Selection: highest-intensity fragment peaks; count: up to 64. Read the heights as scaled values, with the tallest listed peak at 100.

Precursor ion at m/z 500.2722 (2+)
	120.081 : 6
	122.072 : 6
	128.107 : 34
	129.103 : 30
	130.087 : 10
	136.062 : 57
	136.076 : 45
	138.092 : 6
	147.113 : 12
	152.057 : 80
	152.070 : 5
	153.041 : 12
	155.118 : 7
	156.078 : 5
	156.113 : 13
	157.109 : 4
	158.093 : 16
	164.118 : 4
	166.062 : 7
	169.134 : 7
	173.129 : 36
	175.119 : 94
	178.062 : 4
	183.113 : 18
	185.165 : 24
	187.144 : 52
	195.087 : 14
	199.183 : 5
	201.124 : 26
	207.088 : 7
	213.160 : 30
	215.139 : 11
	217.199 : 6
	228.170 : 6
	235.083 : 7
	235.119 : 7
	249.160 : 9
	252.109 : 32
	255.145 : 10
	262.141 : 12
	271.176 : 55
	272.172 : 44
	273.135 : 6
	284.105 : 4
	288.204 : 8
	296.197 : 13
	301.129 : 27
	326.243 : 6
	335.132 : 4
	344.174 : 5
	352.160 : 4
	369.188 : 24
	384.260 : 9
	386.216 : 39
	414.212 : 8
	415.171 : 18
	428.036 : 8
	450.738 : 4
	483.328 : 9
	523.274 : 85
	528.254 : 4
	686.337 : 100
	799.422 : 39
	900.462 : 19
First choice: VTIYHNPR
P(correct): 99%
Close rivals: none
Theoretical neutral mass: 998.5298 Da | Mass error: +0.1 ppm | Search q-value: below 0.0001 | Protein match: Arsenate reductase (PMI1569, B4EY83) | Position in protein: 5-12 | Precursor neutral mass: 998.530 Da
Peak annotations: {"immonium Y": 136.076, "y1-H2O": 157.109, "y1-NH3": 158.093, "a2": 173.129, "y1": 175.119, "b2-H2O": 183.113, "internal-TI-CO": 187.144, "b2": 201.124, "internal-TI": 215.139, "internal-HN": 252.109, "y2-NH3": 255.145, "y4++": 262.141, "y2": 272.172, "internal-YH-CO": 273.135, "b3-H2O": 296.197, "internal-YH": 301.129, "y3-NH3": 369.188, "y3": 386.216, "internal-IYH": 414.212, "internal-YHN": 415.171, "y7++": 450.738, "y4": 523.274, "internal-IYHN": 528.254, "y5": 686.337, "y6": 799.422, "y7": 900.462}

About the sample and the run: Organisms in this study: Candida albicans and Proteus mirabilis HI4320. Sample details: strain: HI4320; medium: KBM cell culture medium; treatment: none (unconditioned medium); time: 5 h. The protease used was trypsin. Mass spectrometer used: Q Exactive HF.